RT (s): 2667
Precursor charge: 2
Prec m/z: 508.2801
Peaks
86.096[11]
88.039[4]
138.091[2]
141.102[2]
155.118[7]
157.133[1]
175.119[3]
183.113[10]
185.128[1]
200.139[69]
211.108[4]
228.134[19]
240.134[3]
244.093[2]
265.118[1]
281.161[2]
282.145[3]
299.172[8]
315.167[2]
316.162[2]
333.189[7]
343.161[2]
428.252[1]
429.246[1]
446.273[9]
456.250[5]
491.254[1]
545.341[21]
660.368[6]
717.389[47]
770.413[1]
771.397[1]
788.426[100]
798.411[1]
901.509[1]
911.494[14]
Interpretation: NLAGDVIGTR
Confidence: near certain
Not ruled out: none found
Chemical formula: C42H74N14O15
Precursor error: -0.2 ppm
Bonds covered: 8 of 9
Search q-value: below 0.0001
Stretches of unproven order: G8-T9
Ions assigned: imm(L/I) at 86.10, imm(D) at 88.04, int. LA-CO at 157.13, y(1) at 175.12, int. LA at 185.13, a(2) at 200.14, b(2)-NH3 at 211.11, b(2) at 228.13, int. AGD at 244.09, b(3)-H2O at 281.16, b(3)-NH3 at 282.15, b(3) at 299.17, y(3)-NH3 at 316.16, y(3) at 333.19, int. AGDV at 343.16, y(4)-NH3 at 429.25, y(4) at 446.27, y(5) at 545.34, y(6) at 660.37, y(7) at 717.39, y(8)-H2O at 770.41, y(8)-NH3 at 771.40, y(8) at 788.43, y(9) at 901.51

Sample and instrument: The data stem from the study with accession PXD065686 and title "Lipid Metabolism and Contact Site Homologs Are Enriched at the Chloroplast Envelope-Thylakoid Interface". Taxonomy: Lathyrus oleraceus. The sample: material: chloroplast membrane fraction; extract: sucrose gradient membrane fraction, in-gel tryptic digest. The protease used was trypsin. Source instrument: Orbitrap Eclipse.